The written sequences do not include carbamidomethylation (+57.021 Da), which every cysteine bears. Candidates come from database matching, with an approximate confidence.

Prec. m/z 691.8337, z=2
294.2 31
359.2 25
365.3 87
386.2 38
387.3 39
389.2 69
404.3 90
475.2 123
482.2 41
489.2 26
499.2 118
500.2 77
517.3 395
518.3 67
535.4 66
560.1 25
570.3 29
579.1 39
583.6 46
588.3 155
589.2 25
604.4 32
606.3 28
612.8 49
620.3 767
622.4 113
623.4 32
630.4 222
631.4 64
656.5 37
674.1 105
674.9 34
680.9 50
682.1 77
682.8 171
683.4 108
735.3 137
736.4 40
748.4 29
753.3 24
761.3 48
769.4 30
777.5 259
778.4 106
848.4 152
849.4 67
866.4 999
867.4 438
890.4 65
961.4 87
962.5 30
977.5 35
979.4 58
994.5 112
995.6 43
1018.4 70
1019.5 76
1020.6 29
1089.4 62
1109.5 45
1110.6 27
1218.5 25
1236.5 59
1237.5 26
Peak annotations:
- y2, 294.2
- y3, 365.3
- y5, 535.4
- y6, 622.4
- y7, 769.4
- y8, 866.4
- y9, 994.5
- y10, 1109.5
- y11²⁺, 612.8
- b4, 389.2
- b7, 761.3
- b8, 848.4
- b10, 1018.4
- b11, 1089.4
- b12, 1236.5
- y6-H2O, 604.4
- y9-NH3, 977.5
- b5-H2O, 499.2
- b12-H2O, 1218.5
- a5, 489.2
- b5 or y5-H2O, 517.3
- parent-H2O²⁺, 682.8
- y6 M+1, 623.4
- y8 M+1, 867.4
- y9 M+1, 995.6
- y10 M+1, 1110.6
- b12 M+1, 1237.5
Peptide call: ASDDQPFSGLAFK [very high]
Calculated monoisotopic mass: 1381.6514 Da
Precursor error: +1.0 ppm
Share of listed intensity explained: 50%
Bonds covered: 10 of 12
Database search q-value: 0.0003
Protein match: Elongation factor G, chloroplastic (KP509_04G106300, A0A8T2UVZ8)
Position in protein: 389-401
Protein's organism: Ceratopteris richardii
Observed mass: 1381.653 Da
Stretches of unproven order: A1-S2, G9-L10

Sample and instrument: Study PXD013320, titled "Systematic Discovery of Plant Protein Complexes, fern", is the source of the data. The origin of the sample is Ceratopteris richardii. Experimental condition: run type: fraction series; material: frond extract; extract: native extract, size exclusion chromatography. Protease used: trypsin. The data come from Orbitrap Fusion. Fragments were measured at unit resolution, so match them within 0.5 m/z.